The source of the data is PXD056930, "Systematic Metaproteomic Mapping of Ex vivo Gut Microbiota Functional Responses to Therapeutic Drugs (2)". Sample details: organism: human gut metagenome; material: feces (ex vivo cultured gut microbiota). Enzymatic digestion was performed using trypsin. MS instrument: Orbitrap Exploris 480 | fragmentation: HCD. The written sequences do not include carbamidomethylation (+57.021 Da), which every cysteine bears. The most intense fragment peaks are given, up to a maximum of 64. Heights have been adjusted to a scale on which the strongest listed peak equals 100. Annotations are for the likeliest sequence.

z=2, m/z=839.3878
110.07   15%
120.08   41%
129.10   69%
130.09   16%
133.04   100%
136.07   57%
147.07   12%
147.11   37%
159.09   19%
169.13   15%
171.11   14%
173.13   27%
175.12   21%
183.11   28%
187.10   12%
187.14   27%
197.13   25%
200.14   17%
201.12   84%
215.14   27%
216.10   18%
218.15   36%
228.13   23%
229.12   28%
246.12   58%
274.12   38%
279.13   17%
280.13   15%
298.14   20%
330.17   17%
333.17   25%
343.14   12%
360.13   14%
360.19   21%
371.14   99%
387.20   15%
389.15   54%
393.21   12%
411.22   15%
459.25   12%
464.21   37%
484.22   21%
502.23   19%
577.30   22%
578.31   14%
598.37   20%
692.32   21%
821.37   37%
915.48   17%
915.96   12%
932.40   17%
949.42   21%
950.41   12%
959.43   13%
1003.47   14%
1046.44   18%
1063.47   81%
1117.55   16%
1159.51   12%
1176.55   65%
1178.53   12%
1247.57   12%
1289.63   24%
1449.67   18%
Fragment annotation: 147.11 -> y1 +K, 218.15 -> y2 +A, 333.17 -> y3 +D, 464.21 -> y4 +M, 577.30 -> y5 +I, 692.32 -> y6 +D, 821.37 -> y7 +E, 949.42 -> y8 +Q, 1063.47 -> y9 +N, 1176.55 -> y10 +L, 1289.63 -> y11 +L, 1449.67 -> y12 +C, 229.12 -> b2 +EV, 389.15 -> b3 +C, 502.23 -> b4 +L, 129.10 -> y1-H2O, 130.09 -> y1-NH3, 200.14 -> y2-H2O, 932.40 -> y8-NH3, 1046.44 -> y9-NH3, 1159.51 -> y10-NH3, 371.14 -> b3-H2O, 484.22 -> b4-H2O, 201.12 -> a2, 228.13 -> LN internal, 246.12 -> CL-CO internal, 274.12 -> CL internal, 387.20 -> CLL internal, 133.04 -> C(cam) immonium
Suggested sequence: EVCLLNQEDIMDAK
P(correct): 0.90
Chemical formula: C69H116N18O26S2 | Precursor mass error: -8.3 ppm | Share of listed intensity explained: 63% | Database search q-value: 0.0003 | Observed mass: 1676.761 Da | Residues the ladder does not order: E1-V2